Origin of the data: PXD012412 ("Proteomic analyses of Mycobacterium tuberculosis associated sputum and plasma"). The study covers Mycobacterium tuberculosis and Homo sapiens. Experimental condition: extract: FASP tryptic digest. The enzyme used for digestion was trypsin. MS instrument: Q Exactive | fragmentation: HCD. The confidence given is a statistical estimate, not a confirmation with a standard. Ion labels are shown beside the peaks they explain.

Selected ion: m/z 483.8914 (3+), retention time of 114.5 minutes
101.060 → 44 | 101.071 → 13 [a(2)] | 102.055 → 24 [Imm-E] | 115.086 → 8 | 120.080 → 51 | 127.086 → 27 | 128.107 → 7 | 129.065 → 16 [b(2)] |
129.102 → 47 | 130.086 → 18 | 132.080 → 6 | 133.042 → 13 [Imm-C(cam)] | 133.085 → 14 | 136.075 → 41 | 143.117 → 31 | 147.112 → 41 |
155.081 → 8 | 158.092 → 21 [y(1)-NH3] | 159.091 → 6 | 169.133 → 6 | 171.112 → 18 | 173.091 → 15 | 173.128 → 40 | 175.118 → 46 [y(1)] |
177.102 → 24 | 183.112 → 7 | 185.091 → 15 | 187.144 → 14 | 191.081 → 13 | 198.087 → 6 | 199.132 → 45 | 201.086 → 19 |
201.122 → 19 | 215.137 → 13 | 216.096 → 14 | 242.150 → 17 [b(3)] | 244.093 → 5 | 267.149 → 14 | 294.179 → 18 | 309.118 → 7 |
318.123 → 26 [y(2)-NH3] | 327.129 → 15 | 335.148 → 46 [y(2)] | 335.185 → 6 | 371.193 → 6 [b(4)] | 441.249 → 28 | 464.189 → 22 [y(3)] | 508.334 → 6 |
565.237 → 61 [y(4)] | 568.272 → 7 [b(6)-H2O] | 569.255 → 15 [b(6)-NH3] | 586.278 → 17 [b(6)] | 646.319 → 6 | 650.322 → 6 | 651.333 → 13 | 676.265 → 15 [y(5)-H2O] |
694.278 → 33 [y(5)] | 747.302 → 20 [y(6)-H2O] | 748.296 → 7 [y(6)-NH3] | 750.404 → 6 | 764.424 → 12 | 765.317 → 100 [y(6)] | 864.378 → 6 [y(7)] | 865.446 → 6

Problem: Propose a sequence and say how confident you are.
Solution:
1. AGLENTVAETEC(cam)R (prob. 99%)